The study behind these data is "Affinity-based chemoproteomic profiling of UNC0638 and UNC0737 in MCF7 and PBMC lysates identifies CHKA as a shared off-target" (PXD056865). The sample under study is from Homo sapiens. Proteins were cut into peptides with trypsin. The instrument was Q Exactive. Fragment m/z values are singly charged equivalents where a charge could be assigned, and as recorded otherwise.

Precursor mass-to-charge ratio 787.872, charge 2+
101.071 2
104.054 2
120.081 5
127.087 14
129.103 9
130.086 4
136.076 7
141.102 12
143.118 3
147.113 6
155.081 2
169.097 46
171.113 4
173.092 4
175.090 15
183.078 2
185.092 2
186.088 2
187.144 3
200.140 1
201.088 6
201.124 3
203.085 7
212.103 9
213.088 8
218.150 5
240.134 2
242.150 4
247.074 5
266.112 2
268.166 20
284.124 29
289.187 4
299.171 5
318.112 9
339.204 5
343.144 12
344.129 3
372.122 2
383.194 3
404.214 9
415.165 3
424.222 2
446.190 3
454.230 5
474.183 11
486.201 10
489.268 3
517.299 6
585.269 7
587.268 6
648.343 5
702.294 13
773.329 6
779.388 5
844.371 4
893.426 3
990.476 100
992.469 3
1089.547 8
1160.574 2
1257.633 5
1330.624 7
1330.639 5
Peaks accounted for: {"y1+ +K": 147.113, "y2+ +A": 218.150, "y3+ +A": 289.187, "y4+ +D": 404.214, "y5+ +I": 517.299, "y6+ +M": 648.343, "y8+ +NM": 893.426, "y9+ +P": 990.476, "y10+ +V": 1089.547, "y11+ +A": 1160.574, "y12+ +P": 1257.633, "b2+ +AM": 203.085, "b3+ +D": 318.112, "b4+ +P": 415.165, "b5+ +A": 486.201, "b6+ +V": 585.269, "y1-H2O+": 129.103, "y1-NH3+": 130.086, "y2-H2O+": 200.140, "y2-NH3+": 201.124, "a2+": 175.090, "PA-CO internal": 141.102, "AV-CO internal": 143.118, "PA internal": 169.097, "AV internal": 171.113, "DP-CO internal": 185.092, "PN internal": 212.103, "DP internal": 213.088, "MD internal": 247.074, "PAV internal": 268.166, "DPA internal": 284.124, "PNM internal": 343.144, "MDP internal": 344.129, "DPAV internal": 383.194, "PNMM internal": 474.183, "PNMMI internal": 587.268, "PNMMID internal": 702.294, "immonium M": 104.054}
Candidate: AMDPAVPNMMIDAAK, 99%
Mods: none; Formula: C66H111N17O21S3; Calculated mass: 1573.7303 Da; Observed mass: 1573.729 Da; Order not shown by the fragments: A1-M2, N8-M9